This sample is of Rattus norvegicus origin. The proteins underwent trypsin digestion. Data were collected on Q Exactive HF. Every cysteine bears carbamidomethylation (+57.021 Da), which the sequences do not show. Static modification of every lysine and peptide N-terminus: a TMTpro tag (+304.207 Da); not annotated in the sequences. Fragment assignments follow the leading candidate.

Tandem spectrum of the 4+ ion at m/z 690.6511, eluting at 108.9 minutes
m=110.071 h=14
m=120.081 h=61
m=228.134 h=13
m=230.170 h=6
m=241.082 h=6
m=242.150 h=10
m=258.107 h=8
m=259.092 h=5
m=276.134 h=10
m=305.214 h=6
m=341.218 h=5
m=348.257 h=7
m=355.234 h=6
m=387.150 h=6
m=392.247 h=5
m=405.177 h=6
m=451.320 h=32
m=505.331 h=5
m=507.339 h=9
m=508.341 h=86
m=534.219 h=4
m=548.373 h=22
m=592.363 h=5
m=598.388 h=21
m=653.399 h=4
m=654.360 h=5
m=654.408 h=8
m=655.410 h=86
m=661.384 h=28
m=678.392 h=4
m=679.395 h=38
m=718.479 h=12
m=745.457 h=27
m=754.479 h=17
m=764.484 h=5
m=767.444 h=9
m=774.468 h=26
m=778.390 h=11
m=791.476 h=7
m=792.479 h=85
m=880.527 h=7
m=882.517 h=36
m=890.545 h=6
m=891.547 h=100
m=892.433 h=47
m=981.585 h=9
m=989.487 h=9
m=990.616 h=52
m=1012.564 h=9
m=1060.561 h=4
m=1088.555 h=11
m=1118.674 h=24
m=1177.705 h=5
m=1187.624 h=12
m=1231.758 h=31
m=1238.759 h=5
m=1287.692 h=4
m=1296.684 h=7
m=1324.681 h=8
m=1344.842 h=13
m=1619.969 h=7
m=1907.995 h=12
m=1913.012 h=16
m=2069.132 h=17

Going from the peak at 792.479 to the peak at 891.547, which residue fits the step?
The difference is 99.068, which corresponds to valine (V), residue mass 99.068.

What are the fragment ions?
* 891.547 = b(6)
* 655.410 = y(3)
* 508.341 = y(2)
* 792.479 = b(5)
* 120.081 = imm(F)
* 990.616 = b(7)
* 679.395 = b(4)
* 451.320 = y(1)
* 1231.758 = b(9)
* 661.384 = b(4)-H2O
* 774.468 = b(5)-H2O
* 1118.674 = b(8)
* 754.479 = y(4)
* 228.134 = int(VQ)
* 1344.842 = b(10)
* 276.134 = int(QF)
* 242.150 = int(QL)
* 1012.564 = y(6)
* 258.107 = int(QE)
* 1619.969 = b(12)
* 355.234 = int(QLL)
* 305.214 = whole tag
* 241.082 = int(EE-H2O)
* 387.150 = int(QEE)
* 405.177 = int(FQE)
* 592.363 = b(3)
* 392.247 = b(1)
* 341.218 = int(VQL)
* 505.331 = b(2)
* 259.092 = int(EE)
* 764.484 = a(5)
* 1287.692 = y(8)
* 534.219 = int(FQEE)

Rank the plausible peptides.
SLSSLVVQLLQFQEEVFGK
Certainty: confident
Close rivals: nothing close

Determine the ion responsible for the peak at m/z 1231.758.
m/z 1231.758 = b(9); the first 9 residues (SLSSLVVQL), charge 1+.

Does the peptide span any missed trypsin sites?
No, none.

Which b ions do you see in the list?
b1, b2, b3, b4, b5, b6, b7, b8, b9, b10 and b12.

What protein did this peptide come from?
SWI/SNF related, matrix associated, actin dependent regulator of chromatin, subfamily c, member 2 (Smarcc2, D4A510), residues 48 to 66.